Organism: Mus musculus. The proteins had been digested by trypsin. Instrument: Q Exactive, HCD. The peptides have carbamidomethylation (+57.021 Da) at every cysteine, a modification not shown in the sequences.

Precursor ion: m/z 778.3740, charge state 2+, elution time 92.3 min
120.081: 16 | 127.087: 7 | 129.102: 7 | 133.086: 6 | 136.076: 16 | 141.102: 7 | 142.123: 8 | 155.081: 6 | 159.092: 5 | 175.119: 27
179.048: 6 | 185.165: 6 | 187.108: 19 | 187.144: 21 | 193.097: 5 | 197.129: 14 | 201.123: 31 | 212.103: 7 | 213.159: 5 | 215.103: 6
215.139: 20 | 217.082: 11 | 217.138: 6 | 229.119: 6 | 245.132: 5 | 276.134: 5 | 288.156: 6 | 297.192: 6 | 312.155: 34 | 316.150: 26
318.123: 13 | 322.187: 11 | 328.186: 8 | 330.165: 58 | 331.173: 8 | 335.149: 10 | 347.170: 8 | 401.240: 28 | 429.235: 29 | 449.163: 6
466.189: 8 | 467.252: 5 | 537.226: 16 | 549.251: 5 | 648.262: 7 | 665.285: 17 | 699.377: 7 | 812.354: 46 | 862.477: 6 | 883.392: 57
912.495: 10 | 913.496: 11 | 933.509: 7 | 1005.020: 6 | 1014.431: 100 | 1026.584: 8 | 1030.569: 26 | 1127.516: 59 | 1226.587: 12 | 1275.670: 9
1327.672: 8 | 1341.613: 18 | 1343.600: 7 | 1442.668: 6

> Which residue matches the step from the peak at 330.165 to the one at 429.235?
The gap amounts to 99.070; the matching residue is valine (V) at residue mass 99.068.

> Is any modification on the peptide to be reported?
The answer is no.

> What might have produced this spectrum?
ITDVIMAFQAMCR, probability 99%

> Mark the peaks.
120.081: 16 [F immonium] | 127.087: 7 [?] | 129.102: 7 [?] | 133.086: 6 [?] | 136.076: 16 [?] | 141.102: 7 [?] | 142.123: 8 [?] | 155.081: 6 [?] | 159.092: 5 [?] | 175.119: 27 [y(1)]
179.048: 6 [?] | 185.165: 6 [internal VI-CO] | 187.108: 19 [internal DV-CO] | 187.144: 21 [a(2)] | 193.097: 5 [?] | 197.129: 14 [b(2)-H2O] | 201.123: 31 [?] | 212.103: 7 [?] | 213.159: 5 [internal VI] | 215.103: 6 [internal DV]
215.139: 20 [b(2)] | 217.082: 11 [internal TD] | 217.138: 6 [internal IM-CO] | 229.119: 6 [?] | 245.132: 5 [internal IM] | 276.134: 5 [internal FQ] | 288.156: 6 [?] | 297.192: 6 [?] | 312.155: 34 [b(3)-H2O] | 316.150: 26 [internal TDV]
318.123: 13 [y(2)-NH3] | 322.187: 11 [?] | 328.186: 8 [internal DVI] | 330.165: 58 [b(3)] | 331.173: 8 [?] | 335.149: 10 [y(2)] | 347.170: 8 [internal AFQ] | 401.240: 28 [a(4)] | 429.235: 29 [b(4)] | 449.163: 6 [y(3)-NH3]
466.189: 8 [y(3)] | 467.252: 5 [?] | 537.226: 16 [y(4)] | 549.251: 5 [?] | 648.262: 7 [y(5)-NH3] | 665.285: 17 [y(5)] | 699.377: 7 [?] | 812.354: 46 [y(6)] | 862.477: 6 [?] | 883.392: 57 [y(7)]
912.495: 10 [?] | 913.496: 11 [?] | 933.509: 7 [?] | 1005.020: 6 [?] | 1014.431: 100 [y(8)] | 1026.584: 8 [?] | 1030.569: 26 [?] | 1127.516: 59 [y(9)] | 1226.587: 12 [y(10)] | 1275.670: 9 [?]
1327.672: 8 [?] | 1341.613: 18 [y(11)] | 1343.600: 7 [?] | 1442.668: 6 [y(12)]

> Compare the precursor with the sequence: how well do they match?
Calculated m/z: 778.3751; error: -1.4 ppm.

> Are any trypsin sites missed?
It has none.

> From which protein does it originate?
Myosin-11 (Myh11, O08638), residues 786 to 798.

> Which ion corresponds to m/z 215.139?
The peak at m/z 215.139 belongs to b(2), i.e. the first 2 residues (IT), charge 1+.